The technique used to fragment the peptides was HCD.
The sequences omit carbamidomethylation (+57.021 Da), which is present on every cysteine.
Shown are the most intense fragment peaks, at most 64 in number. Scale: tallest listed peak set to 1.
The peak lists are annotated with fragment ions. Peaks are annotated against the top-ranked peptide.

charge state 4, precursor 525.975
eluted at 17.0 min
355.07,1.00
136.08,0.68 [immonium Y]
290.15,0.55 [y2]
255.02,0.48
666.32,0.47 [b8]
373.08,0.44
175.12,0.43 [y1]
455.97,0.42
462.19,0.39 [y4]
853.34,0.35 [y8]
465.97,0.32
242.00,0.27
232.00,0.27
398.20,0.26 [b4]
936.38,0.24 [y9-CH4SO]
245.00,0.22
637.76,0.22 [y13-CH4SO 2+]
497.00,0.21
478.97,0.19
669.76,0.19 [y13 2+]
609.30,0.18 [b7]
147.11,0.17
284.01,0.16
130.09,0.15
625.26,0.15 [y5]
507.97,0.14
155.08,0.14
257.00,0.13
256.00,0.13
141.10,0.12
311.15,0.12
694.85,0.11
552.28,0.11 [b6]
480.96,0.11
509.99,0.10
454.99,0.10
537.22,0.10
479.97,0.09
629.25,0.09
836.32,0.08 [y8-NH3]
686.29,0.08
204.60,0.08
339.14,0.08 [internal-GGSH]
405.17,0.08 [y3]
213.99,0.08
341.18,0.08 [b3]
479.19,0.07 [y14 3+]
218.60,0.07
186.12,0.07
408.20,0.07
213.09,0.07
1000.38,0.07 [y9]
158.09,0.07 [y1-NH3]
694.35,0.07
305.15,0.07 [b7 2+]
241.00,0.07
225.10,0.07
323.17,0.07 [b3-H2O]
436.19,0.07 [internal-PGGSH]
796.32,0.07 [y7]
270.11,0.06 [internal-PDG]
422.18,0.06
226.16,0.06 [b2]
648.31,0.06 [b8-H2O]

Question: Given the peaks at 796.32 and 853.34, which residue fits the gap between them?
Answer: The observed gap, 57.02, agrees with the residue mass of glycine (G), 57.02.

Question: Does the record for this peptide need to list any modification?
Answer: Yes. Modification entry: oxidation on M14.

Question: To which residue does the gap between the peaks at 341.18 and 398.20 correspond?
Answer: Spacing 57.02 -> glycine (G), residue mass 57.02.

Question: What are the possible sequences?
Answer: KPDGPGGGPGGSHM(ox)GGNYGDDR
Confidence in the match: 99%

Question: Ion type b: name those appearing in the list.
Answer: b2, b3, b4, b6, b7 and b8.

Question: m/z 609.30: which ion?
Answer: That's b7 at m/z 609.30, in other words the first 7 residues (KPDGPGG), charge 1+.